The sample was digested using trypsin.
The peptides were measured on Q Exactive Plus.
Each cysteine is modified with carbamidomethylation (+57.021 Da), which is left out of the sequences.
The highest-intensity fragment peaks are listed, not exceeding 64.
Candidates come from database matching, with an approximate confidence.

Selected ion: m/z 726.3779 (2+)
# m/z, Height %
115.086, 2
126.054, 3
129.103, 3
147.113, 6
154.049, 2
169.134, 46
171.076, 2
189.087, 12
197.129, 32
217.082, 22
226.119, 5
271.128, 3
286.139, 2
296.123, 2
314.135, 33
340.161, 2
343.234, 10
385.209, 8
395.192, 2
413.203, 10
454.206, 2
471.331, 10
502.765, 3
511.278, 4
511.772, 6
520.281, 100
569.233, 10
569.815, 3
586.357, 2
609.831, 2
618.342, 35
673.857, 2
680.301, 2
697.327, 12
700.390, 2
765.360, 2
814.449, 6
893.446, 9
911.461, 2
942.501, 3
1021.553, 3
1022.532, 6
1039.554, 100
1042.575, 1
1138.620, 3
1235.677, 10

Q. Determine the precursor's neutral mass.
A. Subtract 1.00728 from the m/z and multiply the result by 2: 1450.741 Da.

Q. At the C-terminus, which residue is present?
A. K, that is, lysine.

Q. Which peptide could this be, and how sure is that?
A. SEPVPQNNDKPVK
Conf.: 0.99

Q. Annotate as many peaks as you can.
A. y1 = 147.113; y3 = 343.234; y4 = 471.331; y5 = 586.357; y7 = 814.449; y8 = 942.501; y9 = 1039.554; y9^2 = 520.281; y10 = 1138.620; y10^2 = 569.815; y11 = 1235.677; y11^2 = 618.342; b2 = 217.082; b3 = 314.135; b4 = 413.203; y1-H2O = 129.103; y9-H2O = 1021.553; y9-NH3 = 1022.532; y9-H2O^2 = 511.278; y9-NH3^2 = 511.772; y11-NH3^2 = 609.831; y12-H2O^2 = 673.857; b3-H2O = 296.123; b4-H2O = 395.192; a2 = 189.087; a3 = 286.139; a4 = 385.209; PV-CO internal = 169.134; PV internal = 197.129; PQ internal = 226.119; PQN internal = 340.161; PQNN internal = 454.206; PQNND internal = 569.233; PQNNDK internal = 697.327

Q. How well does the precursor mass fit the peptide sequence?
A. The error is -0.2 ppm, given a calculated m/z of 726.3781.

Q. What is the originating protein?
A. Protein disulfide-isomerase (NEZAVI_LOCUS3568, A0A9P0H442), residues 355 to 367.

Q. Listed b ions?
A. b2, b3 and b4.